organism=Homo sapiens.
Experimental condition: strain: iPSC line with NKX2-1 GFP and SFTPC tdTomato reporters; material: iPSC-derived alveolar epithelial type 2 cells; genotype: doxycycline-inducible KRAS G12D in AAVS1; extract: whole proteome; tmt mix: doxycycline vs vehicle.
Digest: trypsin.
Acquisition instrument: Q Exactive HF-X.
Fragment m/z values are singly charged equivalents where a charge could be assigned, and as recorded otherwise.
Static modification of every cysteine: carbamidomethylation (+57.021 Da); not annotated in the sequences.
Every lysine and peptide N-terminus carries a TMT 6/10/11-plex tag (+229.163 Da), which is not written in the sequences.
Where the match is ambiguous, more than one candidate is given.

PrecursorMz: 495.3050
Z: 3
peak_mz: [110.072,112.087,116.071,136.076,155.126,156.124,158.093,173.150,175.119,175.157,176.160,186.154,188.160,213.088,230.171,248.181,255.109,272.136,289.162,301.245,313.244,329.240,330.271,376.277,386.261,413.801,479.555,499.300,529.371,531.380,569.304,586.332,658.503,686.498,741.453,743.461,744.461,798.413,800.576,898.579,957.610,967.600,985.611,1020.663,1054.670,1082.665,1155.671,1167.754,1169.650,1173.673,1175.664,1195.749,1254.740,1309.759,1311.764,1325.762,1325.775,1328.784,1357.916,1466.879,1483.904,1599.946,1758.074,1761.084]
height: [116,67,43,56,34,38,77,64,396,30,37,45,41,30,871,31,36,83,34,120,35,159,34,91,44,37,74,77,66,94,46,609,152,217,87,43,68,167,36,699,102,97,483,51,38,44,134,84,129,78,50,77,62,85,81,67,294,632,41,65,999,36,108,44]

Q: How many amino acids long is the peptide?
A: Number of residues: 9.

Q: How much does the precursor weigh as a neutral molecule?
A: Mass (neutral) 1482.893 Da, computed as (m/z − 1.00728) × 3.

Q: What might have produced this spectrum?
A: {"VKPDSPLNR": "secure"}

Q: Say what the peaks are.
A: 1483.904 precursor+, 230.171 whole tag, 898.579 b4+, 586.332 y5+, 985.611 b5+, 175.119 y1+, 686.498 b2+, 798.413 y7+, 329.240 b1+, 658.503 a2+, 1155.671 y8+, 301.245 a1+, 957.610 a5+, 967.600 b5-H2O+, 1167.754 a7+, 272.136 y2-NH3+, 158.093 y1-NH3+, 499.300 y4+, 1195.749 b7+, 112.087 imm R-NH3, 569.304 y5-NH3+, 1082.665 b6+, 1054.670 a6+, 289.162 y2+, 213.088 int PD